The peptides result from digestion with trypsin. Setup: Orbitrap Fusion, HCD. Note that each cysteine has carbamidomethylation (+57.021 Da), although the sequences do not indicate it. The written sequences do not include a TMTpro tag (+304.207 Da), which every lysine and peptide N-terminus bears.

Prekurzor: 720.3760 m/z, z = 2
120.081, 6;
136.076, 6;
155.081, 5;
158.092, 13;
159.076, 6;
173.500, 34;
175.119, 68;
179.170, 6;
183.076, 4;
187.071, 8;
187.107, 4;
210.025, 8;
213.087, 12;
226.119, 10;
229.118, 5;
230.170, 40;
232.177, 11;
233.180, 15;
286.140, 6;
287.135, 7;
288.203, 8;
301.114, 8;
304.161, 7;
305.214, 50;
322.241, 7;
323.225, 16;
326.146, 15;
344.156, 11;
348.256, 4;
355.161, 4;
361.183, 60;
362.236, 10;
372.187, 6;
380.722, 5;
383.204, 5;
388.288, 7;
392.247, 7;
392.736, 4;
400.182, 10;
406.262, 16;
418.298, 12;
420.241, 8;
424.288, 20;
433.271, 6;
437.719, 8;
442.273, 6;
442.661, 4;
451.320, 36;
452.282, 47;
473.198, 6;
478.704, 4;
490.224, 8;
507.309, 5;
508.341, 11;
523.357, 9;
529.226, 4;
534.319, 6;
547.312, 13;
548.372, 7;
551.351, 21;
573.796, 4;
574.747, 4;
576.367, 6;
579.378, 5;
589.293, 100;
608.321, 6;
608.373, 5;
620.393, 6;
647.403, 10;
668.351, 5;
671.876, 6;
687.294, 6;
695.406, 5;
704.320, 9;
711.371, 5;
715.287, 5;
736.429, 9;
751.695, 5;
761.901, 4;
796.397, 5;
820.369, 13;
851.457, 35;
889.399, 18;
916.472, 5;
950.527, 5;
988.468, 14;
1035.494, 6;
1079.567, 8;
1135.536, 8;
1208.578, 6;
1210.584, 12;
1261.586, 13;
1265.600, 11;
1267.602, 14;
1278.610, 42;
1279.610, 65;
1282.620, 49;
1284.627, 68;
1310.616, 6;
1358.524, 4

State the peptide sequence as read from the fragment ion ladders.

Given a precursor m/z of 720.3760 and a charge of 2+, the neutral mass equals 1438.737 Da.

Beginning at water plus a proton (19.018), read the y ions from the C-terminus:
y1 175.119: +156.101 = R
y2 304.161: +129.042 = E
y3 361.183: +57.022 = G
y4 490.224: +129.041 = E
y5 589.293: +99.069 = V
y6 704.320: +115.027 = D
y8 889.399: +185.079 = a gap that could be A + N, or G + Q
y9 988.468: +99.069 = V
Going from the last y ion to the whole peptide (MH+): 451.28 = F with the terminal +304.21

Here is the b series, read from the N-terminus and starting from a proton (1.007):
b1 452.282: +451.275 = F with the terminal +304.21
b2 551.351: +99.069 = V
b3 608.373: +57.022 = G
b4 736.429: +128.056 = Q
b5 851.457: +115.028 = D
b6 950.527: +99.070 = V
b7 1079.567: +129.040 = E
MH+ minus water minus the last b ion: 342.17 = a gap that could be R + W

The spectrum is assigned to FVGQDVEGER, calculated mass 1438.738 Da.

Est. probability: 99%
Annotation:
589.293	y(5)
175.119	y(1)
361.183	y(3)
305.214	intact tag
452.282	b(1)
851.457	b(5)
551.351	b(2)
424.288	a(1)
889.399	y(8)
988.468	y(9)
158.092	y(1)-NH3
344.156	y(3)-NH3
400.182	int VGQD
704.320	y(6)
523.357	a(2)
736.429	b(4)
490.224	y(4)
1079.567	b(7)
301.114	int GQD
287.135	y(2)-NH3
304.161	y(2)
286.140	int VEG
473.198	y(4)-NH3
687.294	y(6)-NH3
120.081	imm F
950.527	b(6)
711.371	precursor-H2O 2+
608.373	b(3)